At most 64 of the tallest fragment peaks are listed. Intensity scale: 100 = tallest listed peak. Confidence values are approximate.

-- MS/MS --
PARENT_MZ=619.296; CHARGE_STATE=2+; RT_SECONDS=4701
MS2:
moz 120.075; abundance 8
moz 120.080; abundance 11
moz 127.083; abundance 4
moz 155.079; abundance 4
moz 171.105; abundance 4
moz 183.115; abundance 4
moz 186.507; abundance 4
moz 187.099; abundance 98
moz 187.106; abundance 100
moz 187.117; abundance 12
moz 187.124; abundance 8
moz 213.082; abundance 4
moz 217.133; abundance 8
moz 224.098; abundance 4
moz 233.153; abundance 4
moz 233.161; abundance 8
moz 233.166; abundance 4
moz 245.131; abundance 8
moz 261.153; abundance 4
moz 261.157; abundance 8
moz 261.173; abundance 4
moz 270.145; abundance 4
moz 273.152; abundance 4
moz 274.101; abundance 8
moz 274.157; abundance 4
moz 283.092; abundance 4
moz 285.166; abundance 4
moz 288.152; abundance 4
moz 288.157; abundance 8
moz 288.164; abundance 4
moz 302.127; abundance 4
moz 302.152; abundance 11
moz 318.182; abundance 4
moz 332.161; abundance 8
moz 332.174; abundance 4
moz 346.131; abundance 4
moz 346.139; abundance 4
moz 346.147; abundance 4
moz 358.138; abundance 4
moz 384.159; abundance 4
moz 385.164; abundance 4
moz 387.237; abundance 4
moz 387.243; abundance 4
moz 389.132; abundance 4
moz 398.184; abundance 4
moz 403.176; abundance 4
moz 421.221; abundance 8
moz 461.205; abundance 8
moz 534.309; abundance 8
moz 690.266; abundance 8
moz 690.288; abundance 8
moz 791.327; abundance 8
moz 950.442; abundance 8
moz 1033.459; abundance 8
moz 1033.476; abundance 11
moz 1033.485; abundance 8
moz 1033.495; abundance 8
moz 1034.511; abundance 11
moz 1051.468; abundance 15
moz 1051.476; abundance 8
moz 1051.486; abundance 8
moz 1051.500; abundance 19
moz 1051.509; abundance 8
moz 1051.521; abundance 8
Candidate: FLGPFSEGDTPA (leaning, 75%); or other (doubtful, 25%)
Fragment annotation: 187.106 y2, 120.080 imm F, 302.152 int(GPF), 261.157 b2, 288.157 y3, 332.161 int(PFS), 461.205 int(PFSE), 950.442 b9, 1033.459 b10-H2O, 1051.476 b10, 233.166 a2, 270.145 y3-H2O, 318.182 b3, 389.132 int(SEGD), 403.176 y4

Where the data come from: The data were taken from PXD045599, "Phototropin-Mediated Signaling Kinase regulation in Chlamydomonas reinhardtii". Sampled organism(s): Chlamydomonas reinhardtii. Cell lysis, methanol-chloroform precipitation, trypsin digestion, C18 cleanup, Fe-IMAC phosphopeptide enrichment, nanoUPLC C18 separation, TripleTOF 5600, label-free. Protease for the digest: trypsin. What were the spectra measured on? TripleTOF 5600.